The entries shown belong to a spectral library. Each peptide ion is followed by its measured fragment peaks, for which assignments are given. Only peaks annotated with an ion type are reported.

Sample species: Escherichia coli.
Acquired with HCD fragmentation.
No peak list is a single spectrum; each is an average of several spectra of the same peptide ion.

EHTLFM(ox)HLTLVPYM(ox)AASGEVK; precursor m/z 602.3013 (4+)
-----
> 102.055 8 <a1>
> 104.053 9 <immonium M>
> 110.072 20 <immonium H>
> 120.081 21 <immonium F>
> 129.102 31 <y1-H2O>
> 130.086 12 <y1-NH3>
> 136.076 32 <immonium Y>
> 147.113 29 <y1>
> 197.128 6 <internal-VP>
> 201.123 10 <internal-EV-CO>
> 229.118 6 <internal-EV>
> 233.129 31 <internal-PY-CO>
> 246.181 32 <y2>
> 249.098 11 <b2-H2O>
> 261.125 17 <internal-PY>
> 267.109 27 <b2>
> 274.102 9 <internal-SGE>
> 408.158 23 <internal-PYM(ox)>
> 432.244 11 <y4>
> 513.250 10 <b8 2+>
> 519.278 54 <y5>
> 534.756 16 <y10 2+>
> 554.766 39 <b9-H2O 2+>
> 563.769 32 <b9 2+>
> 590.314 56 <y6>
> 611.307 55 <b10-H2O 2+>
> 620.314 64 <b10 2+>
> 660.842 19 <b11-H2O 2+>
> 661.351 100 <y7>
> 669.848 71 <b11 2+>
> 670.350 71 <b11 2+ 13C>
> 718.371 13 <b12 2+>
> 744.388 14 <y8-CH4SO>
> 808.386 28 <y8>
> 1004.502 12 <y10-CH4SO>
> 1338.687 16 <b11>
-----
Confidence: almost certain